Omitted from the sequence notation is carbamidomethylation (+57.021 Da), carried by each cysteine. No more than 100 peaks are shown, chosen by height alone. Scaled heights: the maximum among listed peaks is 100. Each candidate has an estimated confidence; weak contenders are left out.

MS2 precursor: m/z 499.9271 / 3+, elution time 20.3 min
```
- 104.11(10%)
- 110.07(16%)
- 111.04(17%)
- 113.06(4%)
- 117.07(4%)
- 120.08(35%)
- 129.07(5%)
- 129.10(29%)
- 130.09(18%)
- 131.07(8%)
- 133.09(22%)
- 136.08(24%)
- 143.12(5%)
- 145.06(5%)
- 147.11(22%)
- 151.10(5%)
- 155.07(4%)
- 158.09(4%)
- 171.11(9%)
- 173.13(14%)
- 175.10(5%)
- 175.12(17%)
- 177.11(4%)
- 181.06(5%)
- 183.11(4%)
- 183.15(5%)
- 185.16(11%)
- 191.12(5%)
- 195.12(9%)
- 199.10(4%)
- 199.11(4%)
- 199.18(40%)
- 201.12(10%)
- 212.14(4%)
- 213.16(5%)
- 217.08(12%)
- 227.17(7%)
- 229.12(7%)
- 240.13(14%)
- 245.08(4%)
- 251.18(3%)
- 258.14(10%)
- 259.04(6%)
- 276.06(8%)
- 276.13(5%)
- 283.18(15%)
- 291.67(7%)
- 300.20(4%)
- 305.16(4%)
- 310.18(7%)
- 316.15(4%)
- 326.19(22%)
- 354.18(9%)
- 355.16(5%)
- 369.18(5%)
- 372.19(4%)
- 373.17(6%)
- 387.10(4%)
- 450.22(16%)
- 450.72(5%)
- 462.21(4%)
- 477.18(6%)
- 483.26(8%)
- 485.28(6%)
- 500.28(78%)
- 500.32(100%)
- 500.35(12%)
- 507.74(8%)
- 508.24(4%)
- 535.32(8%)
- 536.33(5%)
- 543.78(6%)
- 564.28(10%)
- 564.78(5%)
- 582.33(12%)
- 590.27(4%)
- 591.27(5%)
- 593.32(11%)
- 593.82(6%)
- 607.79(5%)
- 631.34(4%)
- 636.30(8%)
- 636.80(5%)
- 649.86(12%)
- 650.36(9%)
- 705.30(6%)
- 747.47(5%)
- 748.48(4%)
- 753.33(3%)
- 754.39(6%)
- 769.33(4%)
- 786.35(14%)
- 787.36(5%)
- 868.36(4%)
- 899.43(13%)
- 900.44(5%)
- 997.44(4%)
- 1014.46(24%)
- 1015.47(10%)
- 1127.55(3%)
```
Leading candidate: LLGSLDID(-h2o)HNQYK
Match confidence: good, 85%
Mods: dehydration on D8
Formula: C67H104N18O21
Precursor neutral mass: 1496.759 Da
Matched peaks:
110.07 → immonium H
129.10 → y1-H2O+
130.09 → y1-NH3+
136.08 → immonium Y
147.11 → y1+
199.18 → a2+
227.17 → b2+
240.13 → internal-LGS-H2O
258.14 → internal-LGS
310.18 → y2+
316.15 → internal-SLD
373.17 → internal-GSLD
450.22 → y7++
450.72 → y7++ 13C
462.21 → internal-ID(-h2o)HN
477.18 → internal-D(-h2o)HNQ
507.74 → y8++
508.24 → y8++ 13C
564.28 → y9++
564.78 → y9++ 13C
607.79 → y10++
636.30 → y11++
636.80 → y11++ 13C
769.33 → y6-NH3+
786.35 → y6+
787.36 → y6+ 13C
899.43 → y7+
900.44 → y7+ 13C
997.44 → y8-NH3+
1014.46 → y8+
1015.47 → y8+ 13C
1127.55 → y9+

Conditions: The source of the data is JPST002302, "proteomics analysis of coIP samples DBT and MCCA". In terms of species, the sample is from Mus musculus. Cleaved with trypsin. MS instrument: Q Exactive | fragmentation: HCD.